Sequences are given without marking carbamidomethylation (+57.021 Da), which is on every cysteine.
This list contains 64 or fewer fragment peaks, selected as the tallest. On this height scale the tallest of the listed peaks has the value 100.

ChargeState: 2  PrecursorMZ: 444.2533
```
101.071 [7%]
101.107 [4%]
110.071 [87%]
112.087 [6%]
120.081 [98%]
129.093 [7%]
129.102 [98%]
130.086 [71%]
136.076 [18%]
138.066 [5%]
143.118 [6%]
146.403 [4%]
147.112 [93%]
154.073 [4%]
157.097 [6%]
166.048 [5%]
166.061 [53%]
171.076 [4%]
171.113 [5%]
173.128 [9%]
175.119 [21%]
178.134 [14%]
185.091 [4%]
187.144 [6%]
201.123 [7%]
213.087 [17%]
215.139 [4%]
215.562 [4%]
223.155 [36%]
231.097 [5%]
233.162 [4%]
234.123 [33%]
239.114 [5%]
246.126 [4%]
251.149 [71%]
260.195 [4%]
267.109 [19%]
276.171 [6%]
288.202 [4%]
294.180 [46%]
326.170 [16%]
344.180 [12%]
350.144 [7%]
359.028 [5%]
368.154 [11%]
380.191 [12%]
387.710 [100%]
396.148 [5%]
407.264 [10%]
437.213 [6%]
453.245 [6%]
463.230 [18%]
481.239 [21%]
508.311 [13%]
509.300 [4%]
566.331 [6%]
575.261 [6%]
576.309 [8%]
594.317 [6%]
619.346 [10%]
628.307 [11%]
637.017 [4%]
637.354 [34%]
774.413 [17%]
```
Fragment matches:
- 101.107: imm(K)
- 110.071: imm(H)
- 120.081: imm(F)
- 129.102: y1-H2O
- 130.086: y1-NH3
- 147.112: y1
- 187.144: int. TL-CO
- 213.087: int. ET-H2O
- 215.139: int. TL
- 223.155: a2
- 231.097: int. ET
- 239.114: int. HE-CO
- 251.149: b2
- 267.109: int. HE
- 276.171: y2-H2O
- 294.180: y2
- 326.170: int. ETL-H2O
- 344.180: int. ETL
- 350.144: int. HET-H2O
- 368.154: int. HET
- 380.191: b3
- 387.710: y6++
- 407.264: y3
- 453.245: a4
- 463.230: b4-H2O
- 481.239: b4
- 508.311: y4
- 566.331: a5
- 576.309: b5-H2O
- 594.317: b5
- 619.346: y5-H2O
- 637.354: y5
- 774.413: y6
Best hit: LHETLFK (confidence 99%)
Chemical formula: C42H66N10O11
Matched intensity: 78%
Bond coverage: 6 of 6

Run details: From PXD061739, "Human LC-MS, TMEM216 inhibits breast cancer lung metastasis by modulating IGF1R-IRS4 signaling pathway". This sample is of Homo sapiens origin. Anti-Flag affinity purification from Flag-TMEM216 293FT cell extracts, SDS-PAGE with Coomassie staining, band excision, trypsin digestion, nanoLC-MS/MS on Q Exactive, MASCOT search. The proteins had been digested by trypsin. Fragment spectra were generated by HCD and measured on Q Exactive.